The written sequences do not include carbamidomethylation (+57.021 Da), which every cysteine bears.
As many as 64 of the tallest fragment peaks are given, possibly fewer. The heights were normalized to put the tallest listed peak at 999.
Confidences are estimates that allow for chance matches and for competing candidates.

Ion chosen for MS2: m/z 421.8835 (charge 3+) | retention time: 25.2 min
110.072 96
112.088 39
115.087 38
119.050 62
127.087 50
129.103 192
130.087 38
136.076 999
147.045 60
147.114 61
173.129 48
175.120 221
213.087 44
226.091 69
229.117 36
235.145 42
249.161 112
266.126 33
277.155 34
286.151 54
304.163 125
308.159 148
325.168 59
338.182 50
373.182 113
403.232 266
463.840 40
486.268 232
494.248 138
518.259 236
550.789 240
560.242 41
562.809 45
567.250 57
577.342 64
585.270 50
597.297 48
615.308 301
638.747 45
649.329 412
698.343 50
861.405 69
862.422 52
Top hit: YLRTDPDVER [very high]
Chemical formula: C54H86N16O19; Mass error: +2.5 ppm; Matched intensity: 75%; Bonds covered: 7 of 9; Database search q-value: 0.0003; From protein: Microsomal glutathione S-transferase 1 (MGST1, A0A6J0UY22); Location: 62-71; Protein's organism: Pogona vitticeps; Observed mass: 1262.629 Da; Residues whose order the peaks leave open: R3-D5
Explained peaks:
110.072 96 none
112.088 39 imm(R-NH3)
115.087 38 none
119.050 62 none
127.087 50 none
129.103 192 none
130.087 38 none
136.076 999 imm(Y)
147.045 60 none
147.114 61 none
173.129 48 none
175.120 221 y1
213.087 44 int DP
226.091 69 none
229.117 36 int VE
235.145 42 none
249.161 112 a2
266.126 33 none
277.155 34 b2
286.151 54 y2-H2O
304.163 125 y2
308.159 148 y5++
325.168 59 b5++
338.182 50 none
373.182 113 int RTD
403.232 266 y3
463.840 40 none
486.268 232 int LRTD
494.248 138 y8++
518.259 236 y4
550.789 240 y9++
560.242 41 none
562.809 45 none
567.250 57 none
577.342 64 none
585.270 50 none
597.297 48 y5-H2O
615.308 301 y5
638.747 45 none
649.329 412 b5
698.343 50 none
861.405 69 b7
862.422 52 none

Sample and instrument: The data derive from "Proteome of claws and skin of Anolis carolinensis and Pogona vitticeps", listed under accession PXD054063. Species in the dataset: Anolis carolinensis and Pogona vitticeps. The sample: material: back skin. Peptides were produced with trypsin as the protease. How were the spectra acquired? On Orbitrap Exploris 480, using HCD.